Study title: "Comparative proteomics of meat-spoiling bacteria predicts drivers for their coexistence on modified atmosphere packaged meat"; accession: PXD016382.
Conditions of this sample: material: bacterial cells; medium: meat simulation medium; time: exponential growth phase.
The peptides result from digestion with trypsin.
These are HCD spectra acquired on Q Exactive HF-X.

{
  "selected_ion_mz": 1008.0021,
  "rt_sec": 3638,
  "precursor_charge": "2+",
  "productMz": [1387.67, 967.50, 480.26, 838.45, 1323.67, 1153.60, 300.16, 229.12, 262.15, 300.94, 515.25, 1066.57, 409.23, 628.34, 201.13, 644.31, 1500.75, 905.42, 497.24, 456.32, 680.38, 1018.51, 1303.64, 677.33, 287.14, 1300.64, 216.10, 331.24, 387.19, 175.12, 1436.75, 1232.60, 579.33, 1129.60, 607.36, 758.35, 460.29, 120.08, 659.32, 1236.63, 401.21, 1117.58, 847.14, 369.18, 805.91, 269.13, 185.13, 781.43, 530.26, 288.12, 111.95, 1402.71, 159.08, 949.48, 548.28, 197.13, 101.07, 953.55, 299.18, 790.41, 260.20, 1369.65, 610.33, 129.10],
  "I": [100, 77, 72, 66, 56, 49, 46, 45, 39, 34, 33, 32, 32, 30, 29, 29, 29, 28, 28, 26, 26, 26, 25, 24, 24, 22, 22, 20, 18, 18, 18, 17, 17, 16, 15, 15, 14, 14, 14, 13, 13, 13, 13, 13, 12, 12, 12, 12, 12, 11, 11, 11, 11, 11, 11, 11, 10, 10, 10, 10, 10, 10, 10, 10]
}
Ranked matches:
1. DIASQISM[+15.9949]SVEGTTVAFSR [very strong, 99%]
Mods: oxidation on M8
Elemental formula: C84H139N23O32S
Monoisotopic mass: 2013.9677 Da
Mass error: +10.9 ppm
Share of listed intensity explained: 71%
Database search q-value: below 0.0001
Residues whose order the peaks leave open: D1-I2
Fragment ions: immonium Q 101.07, immonium F 120.08, internal AS 159.08, y1 175.12, internal IA 185.13, a2 201.13, internal SQ 216.10, b2 229.12, y2 262.15, internal ASQ-H2O 269.13, internal ASQ 287.14, internal EGT 288.12, b3 300.16, b4-H2O 369.18, b4 387.19, y3 409.23, y4 480.26, b5-H2O 497.24, b5 515.25, y5 579.33, b6-H2O 610.33, b6 628.34, y6 680.38, y7 781.43, y15-H2O(2+) 805.91, y8 838.45, y9-H2O 949.48, y9 967.50, y10 1066.57, y11 1153.60, y12-CH4SO 1236.63, y12 1300.64, y13-CH4SO 1323.67, y13-H2O 1369.65, y13 1387.67, y14-CH4SO 1436.75, y14 1500.75